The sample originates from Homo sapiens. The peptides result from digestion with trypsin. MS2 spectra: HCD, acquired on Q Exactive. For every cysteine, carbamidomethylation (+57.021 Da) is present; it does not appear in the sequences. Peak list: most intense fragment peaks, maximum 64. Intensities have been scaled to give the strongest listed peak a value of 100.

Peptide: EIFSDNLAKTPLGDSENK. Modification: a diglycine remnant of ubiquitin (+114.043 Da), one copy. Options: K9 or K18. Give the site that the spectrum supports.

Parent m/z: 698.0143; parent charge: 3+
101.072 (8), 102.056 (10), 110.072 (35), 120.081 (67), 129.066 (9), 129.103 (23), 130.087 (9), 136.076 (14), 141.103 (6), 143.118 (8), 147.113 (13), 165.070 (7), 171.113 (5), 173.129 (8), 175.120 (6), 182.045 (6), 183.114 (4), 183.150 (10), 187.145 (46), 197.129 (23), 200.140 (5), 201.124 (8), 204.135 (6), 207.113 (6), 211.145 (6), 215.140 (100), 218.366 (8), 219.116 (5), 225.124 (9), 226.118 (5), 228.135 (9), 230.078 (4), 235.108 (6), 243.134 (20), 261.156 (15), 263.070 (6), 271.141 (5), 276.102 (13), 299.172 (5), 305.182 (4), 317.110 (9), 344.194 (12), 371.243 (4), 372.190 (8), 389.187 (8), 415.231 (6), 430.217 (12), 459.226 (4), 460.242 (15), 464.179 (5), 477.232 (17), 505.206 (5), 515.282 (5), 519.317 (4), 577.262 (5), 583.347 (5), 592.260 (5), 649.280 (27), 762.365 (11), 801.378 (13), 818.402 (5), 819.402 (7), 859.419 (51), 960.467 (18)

The modification is placed on K9, which gives EIFSDNLAK(gg)TPLGDSENK. y1 at 147.113, y6 at 649.280 and y9 at 960.467 will fit K9 but will not fit K18.

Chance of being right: 99%
Ions assigned: {"a1": 102.06, "imm F": 120.08, "y1-H2O": 129.10, "y1-NH3": 130.09, "int LG-CO": 143.12, "y1": 147.11, "int LG": 171.11, "int PL-CO": 183.15, "int NL-CO": 200.14, "int FS-CO": 207.11, "int PL": 211.15, "a2": 215.14, "b2-H2O": 225.12, "int NL": 228.14, "int DN": 230.08, "int FS": 235.11, "b2": 243.13, "y2": 261.16, "int NLA": 299.17, "int SDN": 317.11, "int K(gg)T": 344.19, "b3-H2O": 372.19, "int AK(gg)T": 415.23, "y8(2+)": 430.22, "b4-H2O": 459.23, "int FSDN": 464.18, "b4": 477.23, "b5": 592.26, "y6": 649.28, "y7": 762.37, "b7-H2O": 801.38, "y8": 859.42, "y9": 960.47}